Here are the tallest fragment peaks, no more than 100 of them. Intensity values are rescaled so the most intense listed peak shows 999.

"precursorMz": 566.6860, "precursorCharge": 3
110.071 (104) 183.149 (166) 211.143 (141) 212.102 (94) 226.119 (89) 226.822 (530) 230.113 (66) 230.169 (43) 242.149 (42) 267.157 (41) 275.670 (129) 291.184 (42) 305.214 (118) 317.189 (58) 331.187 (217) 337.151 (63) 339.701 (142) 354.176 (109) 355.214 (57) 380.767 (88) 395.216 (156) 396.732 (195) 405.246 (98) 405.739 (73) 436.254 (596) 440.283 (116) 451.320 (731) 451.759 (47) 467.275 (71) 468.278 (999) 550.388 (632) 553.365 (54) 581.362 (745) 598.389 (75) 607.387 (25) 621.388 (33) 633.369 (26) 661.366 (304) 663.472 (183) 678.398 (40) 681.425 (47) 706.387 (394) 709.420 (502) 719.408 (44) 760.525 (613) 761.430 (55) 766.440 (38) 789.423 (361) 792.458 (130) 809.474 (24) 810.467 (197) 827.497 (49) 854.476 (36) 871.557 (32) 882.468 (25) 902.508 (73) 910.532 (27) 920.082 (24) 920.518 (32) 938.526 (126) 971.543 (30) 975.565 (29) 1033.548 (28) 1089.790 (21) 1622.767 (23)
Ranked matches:
1. (tmtpro)-YLQTQPLVK(tmtpro), 99%
Monoisotopic mass: 1697.0373 Da
Precursor mass error: -0.7 ppm
Share of listed intensity explained: 57%
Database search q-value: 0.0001
Order taken from the database: none
Annotated peaks: 468.278 b(1); 581.362 b(2); 451.320 y(1); 550.388 y(2); 760.525 y(4); 709.420 b(3); 810.467 b(4); 663.472 y(3); 183.149 internal-PL-CO; 211.143 internal-PL; 792.458 b(4)-H2O; 938.526 b(5); 305.214 cleaved tag; 440.283 a(1); 212.102 internal-QT-H2O; 226.119 internal-QP; 380.767 y(4)++; 230.113 internal-QT; 553.365 a(2); 681.425 a(3); 242.149 internal-LQ; 920.518 b(5)-H2O; 871.557 y(5)-NH3; 910.532 a(5)

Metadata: The digest was prepared with trypsin. MS used: Orbitrap Fusion Lumos.